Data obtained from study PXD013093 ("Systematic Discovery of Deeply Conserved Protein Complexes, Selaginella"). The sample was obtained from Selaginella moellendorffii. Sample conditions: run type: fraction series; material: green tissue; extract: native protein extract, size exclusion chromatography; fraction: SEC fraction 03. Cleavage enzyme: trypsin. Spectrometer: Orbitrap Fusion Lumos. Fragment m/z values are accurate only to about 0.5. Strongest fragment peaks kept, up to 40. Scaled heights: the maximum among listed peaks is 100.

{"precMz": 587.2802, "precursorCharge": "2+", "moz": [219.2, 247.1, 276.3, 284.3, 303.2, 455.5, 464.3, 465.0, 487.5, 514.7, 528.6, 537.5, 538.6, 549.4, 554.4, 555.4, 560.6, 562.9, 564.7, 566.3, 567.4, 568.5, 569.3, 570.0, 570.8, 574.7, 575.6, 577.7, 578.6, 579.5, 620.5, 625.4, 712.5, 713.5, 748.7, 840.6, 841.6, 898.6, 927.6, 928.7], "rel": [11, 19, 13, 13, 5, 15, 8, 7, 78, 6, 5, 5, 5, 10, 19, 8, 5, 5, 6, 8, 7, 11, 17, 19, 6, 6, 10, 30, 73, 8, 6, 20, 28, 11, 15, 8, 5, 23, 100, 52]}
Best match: FVSQSAYDTR
Confidence: very strong, 99%
Elemental formula: C51H76N14O18
Share of listed intensity explained: 61%
Bonds covered: 6 of 9
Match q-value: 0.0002
Measured neutral mass: 1172.546 Da
Fragment annotation:
- 927.6: y(8)+
- 578.6: parent-H2O++
- 928.7: y(8)+ isotope
- 712.5: y(6)+
- 898.6: b(8)+
- 625.4: y(5)+
- 554.4: y(4)+
- 247.1: b(2)+
- 455.5: y(8)-H2O++
- 276.3: y(2)+
- 713.5: y(6)+ isotope
- 219.2: a(2)+
- 549.4: b(5)+
- 840.6: y(7)+
- 555.4: y(4)+ isotope
- 464.3: y(8)++
- 620.5: b(6)+
- 537.5: y(4)-NH3+
- 841.6: y(7)+ isotope